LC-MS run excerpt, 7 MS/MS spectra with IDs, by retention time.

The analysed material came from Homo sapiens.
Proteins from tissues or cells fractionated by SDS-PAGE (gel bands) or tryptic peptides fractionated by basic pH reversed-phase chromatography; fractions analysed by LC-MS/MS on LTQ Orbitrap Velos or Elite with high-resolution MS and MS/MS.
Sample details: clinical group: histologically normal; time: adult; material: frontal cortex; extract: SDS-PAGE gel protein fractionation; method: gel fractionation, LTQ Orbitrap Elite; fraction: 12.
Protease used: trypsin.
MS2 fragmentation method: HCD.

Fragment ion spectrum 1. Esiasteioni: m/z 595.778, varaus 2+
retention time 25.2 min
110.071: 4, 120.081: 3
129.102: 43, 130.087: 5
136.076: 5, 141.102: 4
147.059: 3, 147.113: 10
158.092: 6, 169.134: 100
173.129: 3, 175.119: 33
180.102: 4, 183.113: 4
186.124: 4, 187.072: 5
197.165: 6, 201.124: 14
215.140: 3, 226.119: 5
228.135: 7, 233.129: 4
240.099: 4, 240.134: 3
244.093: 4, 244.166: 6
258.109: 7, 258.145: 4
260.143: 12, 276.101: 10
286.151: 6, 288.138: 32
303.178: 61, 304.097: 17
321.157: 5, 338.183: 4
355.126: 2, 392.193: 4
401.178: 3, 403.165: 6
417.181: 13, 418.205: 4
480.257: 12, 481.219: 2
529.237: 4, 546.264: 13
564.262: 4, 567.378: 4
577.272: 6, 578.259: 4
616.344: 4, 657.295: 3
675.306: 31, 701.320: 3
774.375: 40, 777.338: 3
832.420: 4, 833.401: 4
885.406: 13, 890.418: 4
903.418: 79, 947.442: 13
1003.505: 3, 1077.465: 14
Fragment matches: y(1) +R at 175.12, y(2) +Q at 303.18, y(3) +D at 418.21, y(4) +Q at 546.26, y(5) +E at 675.31, y(6) +V at 774.38, y(7) +E at 903.42, b(2) +(+43.01)-LM at 288.14, b(3) +E at 417.18, y(1)-17 at 158.09, y(2)-17 at 286.15, y(3)-17 at 401.18, y(4)-17 at 529.24, y(5)-18 at 657.30, y(7)-18 at 885.41, a(1) at 129.10, a(2) at 260.14, EQ-18 internal at 240.10, QD internal at 244.09, EQ internal at 258.11
Best hit: (+43.01)-LMEVEQDQR
Estimated probability: 0.99
Protein match: CaM kinase-like vesicle-associated protein (CAMKV, Q8NCB2); Location: 266-274; Residues the ladder does not order: L1-M2

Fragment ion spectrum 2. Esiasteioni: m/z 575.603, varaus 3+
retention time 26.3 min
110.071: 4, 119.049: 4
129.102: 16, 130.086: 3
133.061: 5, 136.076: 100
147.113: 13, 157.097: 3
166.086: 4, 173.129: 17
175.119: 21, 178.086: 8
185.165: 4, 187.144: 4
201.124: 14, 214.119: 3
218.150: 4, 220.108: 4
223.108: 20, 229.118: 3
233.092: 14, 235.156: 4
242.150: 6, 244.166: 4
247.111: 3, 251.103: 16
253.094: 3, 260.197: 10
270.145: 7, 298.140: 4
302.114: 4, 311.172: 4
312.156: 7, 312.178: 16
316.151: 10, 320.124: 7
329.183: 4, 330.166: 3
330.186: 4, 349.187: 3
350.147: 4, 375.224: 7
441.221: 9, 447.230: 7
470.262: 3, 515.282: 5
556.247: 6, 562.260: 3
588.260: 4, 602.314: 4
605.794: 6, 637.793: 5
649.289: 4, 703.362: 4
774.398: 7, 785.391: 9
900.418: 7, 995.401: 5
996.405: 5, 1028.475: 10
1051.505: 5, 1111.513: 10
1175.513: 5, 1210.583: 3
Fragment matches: y(1) +R at 175.12, y(2) +H at 312.18, y(3) +E at 441.22, y(4) +D at 556.25, y(6) +TK at 785.39, y(7) +D at 900.42, y(8) +Q at 1028.48, y(9) +M(+15.99) at 1175.51, y(9)^2 at 588.26, y(10)^2 +V at 637.79, b(2) +YS at 251.10, y(9)-64 at 1111.51, y(10)-64 at 1210.58, y(10)-64^2 at 605.79, b(2)-18 at 233.09, b(3)-18 at 320.12, a(2) at 223.11, SI-28 internal at 173.13, SI internal at 201.12, VM(+15.99) internal at 247.11, SIVM(+15.99) internal at 447.23, immonium H at 110.07, immonium Y at 136.08
Best hit: YSSIVM(+15.99)QDTKDEHR
Estimated probability: 0.99
Protein match: Armadillo-like helical domain-containing protein 3 (ARMH3, Q5T2E6); Location: 374-387; Residues the ladder does not order: Y1-S2, S3-I4, T9-K10

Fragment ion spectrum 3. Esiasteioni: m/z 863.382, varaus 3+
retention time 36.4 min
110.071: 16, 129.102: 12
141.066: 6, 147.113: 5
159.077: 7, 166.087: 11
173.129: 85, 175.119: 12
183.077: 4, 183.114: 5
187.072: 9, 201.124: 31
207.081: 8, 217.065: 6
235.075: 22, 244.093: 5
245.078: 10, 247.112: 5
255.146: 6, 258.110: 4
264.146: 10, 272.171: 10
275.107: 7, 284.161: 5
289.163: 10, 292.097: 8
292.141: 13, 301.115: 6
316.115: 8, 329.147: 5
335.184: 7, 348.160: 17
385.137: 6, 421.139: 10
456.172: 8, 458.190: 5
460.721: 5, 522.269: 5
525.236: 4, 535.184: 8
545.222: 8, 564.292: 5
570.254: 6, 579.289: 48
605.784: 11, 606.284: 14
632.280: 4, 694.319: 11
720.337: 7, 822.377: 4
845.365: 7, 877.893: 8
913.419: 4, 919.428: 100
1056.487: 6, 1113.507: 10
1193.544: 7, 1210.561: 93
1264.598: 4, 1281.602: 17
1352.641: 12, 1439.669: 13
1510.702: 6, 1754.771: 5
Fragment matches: y(1) +R at 175.12, y(2) +P at 272.17, y(4) +SY at 522.27, y(5) +G at 579.29, y(6) +D at 694.32, y(7) +Q at 822.38, y(8) +P at 919.43, y(9) +H at 1056.49, y(10) +G at 1113.51, y(11) +P at 1210.56, y(11)^2 at 605.78, y(12) +A at 1281.60, y(13) +A at 1352.64, y(14) +S at 1439.67, y(14)^2 at 720.34, y(15) +A at 1510.70, y(17) +DE at 1754.77, y(17)^2 at 877.89, b(2) +TV at 201.12, b(3) +M(+15.99) at 348.16, y(2)-17 at 255.15, y(11)-17 at 1193.54, b(2)-18 at 183.11, b(3)-64 at 284.16, a(2) at 173.13, AS-18 internal at 141.07, AS internal at 159.08, GE internal at 187.07, M(+15.99)S-28 internal at 207.08, M(+15.99)S-18 internal at 217.07, M(+15.99)S internal at 235.08, EN internal at 244.09, DE internal at 245.08, VM(+15.99) internal at 247.11, M(+15.99)SG internal at 292.10, PGH internal at 292.14, GEN internal at 301.12, DEA internal at 316.12, NVD internal at 329.15, M(+15.99)SGE internal at 421.14, ENVD internal at 458.19, PGHPQD internal at 632.28, immonium H at 110.07, y(11)^2 13C at 606.28
Best hit: TVM(+15.99)SGENVDEASAAPGHPQDGSYPR
Estimated probability: 0.99
Protein match: Potassium voltage-gated channel subfamily A member 1 (KCNA1, Q09470); Location: 2-26; Residues the ladder does not order: T1-V2, S4-V8, D9-E10, S22-Y23

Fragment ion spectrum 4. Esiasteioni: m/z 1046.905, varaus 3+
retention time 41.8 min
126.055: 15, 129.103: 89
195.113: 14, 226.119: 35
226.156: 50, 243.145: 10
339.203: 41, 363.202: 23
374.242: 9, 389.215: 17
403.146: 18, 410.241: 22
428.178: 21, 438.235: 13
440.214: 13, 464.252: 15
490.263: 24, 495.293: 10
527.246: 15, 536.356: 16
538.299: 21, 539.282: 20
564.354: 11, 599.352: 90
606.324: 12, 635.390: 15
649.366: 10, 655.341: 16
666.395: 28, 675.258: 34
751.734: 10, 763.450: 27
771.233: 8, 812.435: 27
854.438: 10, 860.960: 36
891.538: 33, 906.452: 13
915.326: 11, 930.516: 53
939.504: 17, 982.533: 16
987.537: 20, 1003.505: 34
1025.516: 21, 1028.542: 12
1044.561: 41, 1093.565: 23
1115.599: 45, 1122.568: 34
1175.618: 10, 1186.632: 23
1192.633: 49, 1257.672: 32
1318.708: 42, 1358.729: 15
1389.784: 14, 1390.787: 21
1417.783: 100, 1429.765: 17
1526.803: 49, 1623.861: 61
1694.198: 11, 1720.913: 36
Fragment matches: y(3) +LNK at 374.24, y(5) +PQ at 599.35, y(8) +PPH at 930.52, y(9) +G at 987.54, y(10) +G at 1044.56, y(11) +A at 1115.60, y(12) +A at 1186.63, y(13) +A at 1257.67, y(14) +T at 1358.73, y(15) +A at 1429.77, y(16) +P at 1526.80, y(17) +P at 1623.86, y(17)^2 at 812.44, y(18) +P at 1720.91, y(18)^2 at 860.96, b(2) +PK at 226.16, b(5) +PQL at 564.35, b(6) +A at 635.39, b(7) +Q at 763.45, b(8) +K at 891.54, b(12) at 1318.71, b(13) +V at 1417.78, y(1)-18 at 129.10, y(2)-18 at 243.15, b(25)-18^2 at 1192.63, a(5) at 536.36, a(13) at 1389.78, PP internal at 195.11, PQ internal at 226.12, PQL internal at 339.20, PPPA internal at 363.20, PQLA internal at 410.24, PSQD internal at 428.18, PPATA internal at 438.24, QDVP internal at 440.21, PPPAT internal at 464.25, PSQDV internal at 527.25, PQLAQ internal at 538.30, PQLAQK internal at 666.40, a(13) 13C at 1390.79
Best hit: PKPQLAQKPSQDVPPPATAAAGGPPHPQLNK at M+1
Estimated probability: 0.90
Protein match: Synapsin-1 (SYN1, P17600); Location: 632-662; Residues the ladder does not order: P1-K2, P3-L5, P9-D12, P24-H26, P27-Q28, L29-K31

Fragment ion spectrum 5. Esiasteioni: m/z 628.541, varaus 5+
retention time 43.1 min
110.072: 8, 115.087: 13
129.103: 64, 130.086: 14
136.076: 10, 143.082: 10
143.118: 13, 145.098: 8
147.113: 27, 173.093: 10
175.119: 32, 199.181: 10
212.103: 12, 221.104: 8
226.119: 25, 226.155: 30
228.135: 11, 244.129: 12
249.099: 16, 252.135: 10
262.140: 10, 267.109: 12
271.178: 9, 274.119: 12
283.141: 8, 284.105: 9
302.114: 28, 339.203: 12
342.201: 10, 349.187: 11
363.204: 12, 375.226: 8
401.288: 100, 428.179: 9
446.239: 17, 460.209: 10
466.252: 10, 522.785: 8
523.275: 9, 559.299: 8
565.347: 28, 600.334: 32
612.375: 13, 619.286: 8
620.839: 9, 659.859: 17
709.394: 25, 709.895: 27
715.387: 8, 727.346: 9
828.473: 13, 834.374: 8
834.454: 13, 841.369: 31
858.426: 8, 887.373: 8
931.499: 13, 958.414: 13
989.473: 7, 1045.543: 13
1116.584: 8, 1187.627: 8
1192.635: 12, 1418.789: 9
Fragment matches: y(1) +K at 147.11, y(2) +N(+0.98) at 262.14, y(3) +L at 375.23, y(5) +PQ at 600.33, y(7) +PH at 834.45, y(8) +P at 931.50, y(8)^2 at 466.25, y(10) +GG at 1045.54, y(10)^2 at 523.28, y(10)^3 at 349.19, y(11) +A at 1116.58, y(12) +A at 1187.63, b(2) +PK at 226.16, b(12)^2 at 659.86, b(13)^2 +V at 709.39, y(1)-18 at 129.10, y(1)-17 at 130.09, y(2)-18 at 244.13, b(25)-18^2 at 1192.64, GGP internal at 212.10, GPP internal at 252.14, AGGP internal at 283.14, PQL internal at 339.20, PPPA internal at 363.20, PSQD internal at 428.18, immonium H at 110.07, b(13)^2 13C at 709.90
Best hit: PKPQLAQKPSQDVPPPATAAAGGPPHPQLN(+0.98)K
Estimated probability: 0.90
Protein match: Synapsin-1 (SYN1, P17600); Location: 632-662; Residues the ladder does not order: P1-K2, P3-D12, P14-A19, P25-H26, P27-Q28

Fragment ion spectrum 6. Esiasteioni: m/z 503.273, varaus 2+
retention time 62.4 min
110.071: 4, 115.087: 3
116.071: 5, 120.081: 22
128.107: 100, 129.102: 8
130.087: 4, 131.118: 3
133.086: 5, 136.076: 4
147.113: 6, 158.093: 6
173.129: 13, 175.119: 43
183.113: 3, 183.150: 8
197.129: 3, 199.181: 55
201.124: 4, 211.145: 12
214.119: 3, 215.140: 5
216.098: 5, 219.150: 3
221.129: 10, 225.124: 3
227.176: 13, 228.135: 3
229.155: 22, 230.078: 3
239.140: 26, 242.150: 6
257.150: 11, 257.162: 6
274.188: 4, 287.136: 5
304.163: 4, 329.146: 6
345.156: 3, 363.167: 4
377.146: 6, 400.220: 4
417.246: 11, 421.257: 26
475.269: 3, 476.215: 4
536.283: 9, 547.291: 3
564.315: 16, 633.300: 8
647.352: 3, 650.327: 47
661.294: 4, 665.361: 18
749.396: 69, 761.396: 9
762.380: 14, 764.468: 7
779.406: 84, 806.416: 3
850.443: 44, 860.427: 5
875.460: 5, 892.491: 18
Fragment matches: y(1) +R at 175.12, y(2) +V at 274.19, y(3) +F at 421.26, y(4) +D at 536.28, y(5) +N at 650.33, y(6) +V at 749.40, y(7) +T at 850.44, b(2) +(+42.01)-LT at 257.15, y(1)-17 at 158.09, y(2)-17 at 257.16, y(5)-17 at 633.30, b(2)-18 at 239.14, a(1) at 128.11, a(2) at 229.16, TV-28 internal at 173.13, TV-18 internal at 183.11, TV internal at 201.12, VN internal at 214.12, ND internal at 230.08, VND internal at 329.15, NDF internal at 377.15, VNDF internal at 476.22, immonium F at 120.08
Best hit: (+42.01)-LTVNDFVR
Estimated probability: 0.99
Residues the ladder does not order: none

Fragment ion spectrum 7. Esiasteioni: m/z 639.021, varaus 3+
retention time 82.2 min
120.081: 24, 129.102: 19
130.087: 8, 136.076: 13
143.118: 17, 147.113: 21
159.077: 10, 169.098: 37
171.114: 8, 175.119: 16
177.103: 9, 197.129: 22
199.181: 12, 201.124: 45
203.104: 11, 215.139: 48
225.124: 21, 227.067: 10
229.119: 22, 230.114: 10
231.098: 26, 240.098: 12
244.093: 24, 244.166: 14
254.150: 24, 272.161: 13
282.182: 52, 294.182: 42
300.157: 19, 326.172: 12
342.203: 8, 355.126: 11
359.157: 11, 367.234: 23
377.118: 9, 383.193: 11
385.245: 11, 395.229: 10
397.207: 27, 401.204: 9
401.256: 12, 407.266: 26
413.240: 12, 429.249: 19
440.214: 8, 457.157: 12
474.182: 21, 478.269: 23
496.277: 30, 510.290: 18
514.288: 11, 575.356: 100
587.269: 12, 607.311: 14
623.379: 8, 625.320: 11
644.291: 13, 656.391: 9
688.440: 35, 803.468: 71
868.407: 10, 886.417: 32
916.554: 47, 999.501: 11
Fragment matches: y(1) +K at 147.11, y(2) +F at 294.18, y(3) +L at 407.27, y(5) +PA at 575.36, y(6) +L at 688.44, y(7) +D at 803.47, y(8) +I at 916.55, b(3) +ELG at 300.16, b(4) +L at 413.24, b(5) +T at 514.29, b(8) +EQD at 886.42, b(9) +I at 999.50, y(1)-18 at 129.10, y(1)-17 at 130.09, b(2)-18 at 225.12, b(4)-18 at 395.23, b(5)-18 at 496.28, b(6)-18 at 625.32, b(8)-18 at 868.41, a(2) at 215.14, a(3) at 272.16, a(4) at 385.25, LG-28 internal at 143.12, PA internal at 169.10, LG internal at 171.11, DI-28 internal at 201.12, TE-28 internal at 203.10, DI internal at 229.12, TE internal at 231.10, QD internal at 244.09, LPA internal at 282.18, DLP internal at 326.17, DII internal at 342.20, TEQ internal at 359.16, DLPA internal at 397.21, GLTE internal at 401.20, PALF internal at 429.25, TEQD internal at 474.18, immonium F at 120.08
Best hit: ELGLTEQDIIDLPALFK
Estimated probability: 0.99
Protein match: Protein-arginine deiminase type-2 (PADI2, Q9Y2J8); Location: 558-574; Residues the ladder does not order: E1-G3, E6-D8, P13-A14